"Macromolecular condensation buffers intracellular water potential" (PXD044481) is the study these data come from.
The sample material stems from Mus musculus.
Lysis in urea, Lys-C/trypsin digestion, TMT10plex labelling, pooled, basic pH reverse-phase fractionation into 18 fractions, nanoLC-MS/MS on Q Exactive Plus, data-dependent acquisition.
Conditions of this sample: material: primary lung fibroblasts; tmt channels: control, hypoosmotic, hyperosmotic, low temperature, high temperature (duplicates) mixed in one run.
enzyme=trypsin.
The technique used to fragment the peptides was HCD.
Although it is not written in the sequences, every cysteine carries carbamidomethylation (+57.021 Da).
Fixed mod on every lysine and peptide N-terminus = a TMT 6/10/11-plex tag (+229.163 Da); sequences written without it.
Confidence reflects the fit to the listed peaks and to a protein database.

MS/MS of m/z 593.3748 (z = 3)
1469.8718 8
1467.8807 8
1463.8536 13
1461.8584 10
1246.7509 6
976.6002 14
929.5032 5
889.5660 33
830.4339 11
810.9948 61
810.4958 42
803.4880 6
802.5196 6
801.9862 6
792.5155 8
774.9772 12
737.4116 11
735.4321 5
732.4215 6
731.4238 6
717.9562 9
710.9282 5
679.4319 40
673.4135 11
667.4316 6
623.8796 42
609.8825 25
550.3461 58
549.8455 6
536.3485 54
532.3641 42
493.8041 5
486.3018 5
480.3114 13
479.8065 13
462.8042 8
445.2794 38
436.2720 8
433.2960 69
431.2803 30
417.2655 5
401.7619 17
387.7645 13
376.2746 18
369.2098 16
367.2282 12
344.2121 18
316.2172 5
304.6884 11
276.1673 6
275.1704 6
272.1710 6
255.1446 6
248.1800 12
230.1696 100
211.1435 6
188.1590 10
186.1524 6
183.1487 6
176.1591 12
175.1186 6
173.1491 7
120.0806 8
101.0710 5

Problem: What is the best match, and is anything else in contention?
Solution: NTKSPLFVGK (0.99)

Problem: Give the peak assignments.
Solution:
376.2746	y1
433.2960	y2
532.3641	y3
679.4319	y4
792.5155	y5
976.6002	y7
667.4316	y8^2
717.9562	y9^2
344.2121	b1
802.5196	b3
401.7619	b3^2
445.2794	b4^2
493.8041	b5^2
550.3461	b6^2
1246.7509	b7
623.8796	b7^2
673.4135	b8^2
436.2720	b4-H2O^2
316.2172	a1
417.2655	a2
183.1487	internal PL-CO
211.1435	internal PL
120.0806	F immonium
230.1696	whole tag

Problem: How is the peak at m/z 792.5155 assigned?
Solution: m/z 792.5155 = y5; the last 5 residues (LFVGK), charge 1+.

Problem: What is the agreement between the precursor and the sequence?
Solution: Theory gives m/z 593.3763; the error is then -2.5 ppm.

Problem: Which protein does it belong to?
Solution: Alpha-1-antiproteinase (SERPINA1, P34955, Bos taurus), residues 400 to 409.

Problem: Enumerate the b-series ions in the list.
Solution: b1, b3, b4, b5, b6, b7 and b8.